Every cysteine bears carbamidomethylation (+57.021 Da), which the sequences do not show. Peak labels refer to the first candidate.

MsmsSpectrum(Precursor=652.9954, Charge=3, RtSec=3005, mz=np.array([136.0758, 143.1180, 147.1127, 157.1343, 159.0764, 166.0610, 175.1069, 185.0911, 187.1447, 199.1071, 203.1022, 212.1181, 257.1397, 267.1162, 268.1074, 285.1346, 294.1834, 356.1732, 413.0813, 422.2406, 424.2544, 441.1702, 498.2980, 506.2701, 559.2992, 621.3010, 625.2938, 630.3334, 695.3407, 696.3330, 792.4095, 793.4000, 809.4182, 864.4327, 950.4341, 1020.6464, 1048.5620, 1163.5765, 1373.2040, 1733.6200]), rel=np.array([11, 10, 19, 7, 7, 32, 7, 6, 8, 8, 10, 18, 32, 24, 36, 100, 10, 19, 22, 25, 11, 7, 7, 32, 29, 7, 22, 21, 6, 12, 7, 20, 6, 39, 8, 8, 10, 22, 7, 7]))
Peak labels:
147.1127	y1+
294.1834	y2+
422.2406	y4+
559.2992	y5+
630.3334	y6+
793.4000	y7+
864.4327	y8+
1048.5620	y10+
1163.5765	y11+
285.1346	b2+
356.1732	b3+
792.4095	y15-H2O++
257.1397	a2+
441.1702	int TSHD
136.0758	imm(Y)
Peptide call: FHALTSHDAIAYAHGAFK
Confidence: secure, 99%
Other contenders: none
Modified residues: none; Elemental formula: C91H129N25O24; Monoisotopic mass: 1955.9642 Da; Error: +0.1 ppm; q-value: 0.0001; Protein: Fumarate hydratase class II (fumC, O25883); Position in protein: 264-281; Species: Helicobacter pylori; Observed mass: 1955.964 Da

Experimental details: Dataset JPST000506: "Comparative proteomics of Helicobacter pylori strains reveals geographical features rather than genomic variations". The sample: organism: Helicobacter pylori. The sample was digested using trypsin.